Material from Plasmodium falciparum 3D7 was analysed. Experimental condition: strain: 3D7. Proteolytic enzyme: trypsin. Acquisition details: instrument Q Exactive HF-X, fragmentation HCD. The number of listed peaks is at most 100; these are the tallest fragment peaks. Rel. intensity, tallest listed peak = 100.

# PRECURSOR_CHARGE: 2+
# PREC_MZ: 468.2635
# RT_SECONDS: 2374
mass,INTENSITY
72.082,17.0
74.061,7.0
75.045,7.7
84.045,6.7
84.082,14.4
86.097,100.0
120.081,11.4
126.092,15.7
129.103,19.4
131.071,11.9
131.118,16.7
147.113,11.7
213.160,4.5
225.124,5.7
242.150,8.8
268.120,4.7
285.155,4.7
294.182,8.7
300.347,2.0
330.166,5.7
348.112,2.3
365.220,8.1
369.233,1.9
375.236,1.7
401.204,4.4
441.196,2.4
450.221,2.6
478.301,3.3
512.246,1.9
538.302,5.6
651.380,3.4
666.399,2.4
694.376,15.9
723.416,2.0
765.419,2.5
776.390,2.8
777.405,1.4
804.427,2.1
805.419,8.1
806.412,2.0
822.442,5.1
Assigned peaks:
147.113  y1 +K
294.182  y2 +F
365.220  y3 +A
478.301  y4 +I
694.376  y6 +SE
822.442  y7 +Q
242.150  b2 +IQ
129.103  y1-H2O
804.427  y7-H2O
805.419  y7-NH3
225.124  b2-NH3
441.196  b4-NH3
330.166  internal SEI
401.204  internal SEIA
84.045  imm(E-H2O)
84.082  imm(K-NH3)
86.097  imm(L/I)
120.081  imm(F)
What it could be:
1) IQSEIAFK - confident
Modified residues: none; Explained intensity: 66%; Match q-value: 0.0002; Observed mass: 934.512 Da; Order taken from the database: S3-E4